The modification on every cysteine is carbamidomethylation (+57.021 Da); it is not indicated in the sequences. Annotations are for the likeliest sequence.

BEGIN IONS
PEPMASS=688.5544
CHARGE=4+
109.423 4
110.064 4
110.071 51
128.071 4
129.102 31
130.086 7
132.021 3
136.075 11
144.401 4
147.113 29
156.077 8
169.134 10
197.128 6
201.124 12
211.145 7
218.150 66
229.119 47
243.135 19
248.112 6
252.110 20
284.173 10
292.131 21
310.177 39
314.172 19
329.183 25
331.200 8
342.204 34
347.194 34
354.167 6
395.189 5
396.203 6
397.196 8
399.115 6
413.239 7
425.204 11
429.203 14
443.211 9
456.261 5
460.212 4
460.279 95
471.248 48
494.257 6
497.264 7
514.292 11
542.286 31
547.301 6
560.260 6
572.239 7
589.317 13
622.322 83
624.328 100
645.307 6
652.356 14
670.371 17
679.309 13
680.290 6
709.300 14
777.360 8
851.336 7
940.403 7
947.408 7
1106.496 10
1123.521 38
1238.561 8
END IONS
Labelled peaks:
- 147.113: y1
- 310.177: y2
- 425.204: y3
- 572.239: y4
- 709.300: y5
- 129.102: y1-H2O
- 130.086: y1-NH3
- 110.071: H immonium
- 136.075: Y immonium
Suggested sequence: KPVETNGPDANHEYSTSSQHM[+15.9949]DYK, high, 90%
Mods: oxidation on M21; Calculated mass: 2750.1878 Da; Precursor mass error: +0.2 ppm; Bond coverage: 5 of 23; Taxon: Homo sapiens; Measured neutral mass: 2750.188 Da

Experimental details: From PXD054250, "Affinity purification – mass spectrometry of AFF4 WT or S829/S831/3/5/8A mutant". The sample originates from Homo sapiens. Protein cleavage by trypsin. The mass spectrometer was Orbitrap Fusion Lumos. Multiply charged fragments may be listed at their singly charged m/z, since the data were charge-deconvoluted.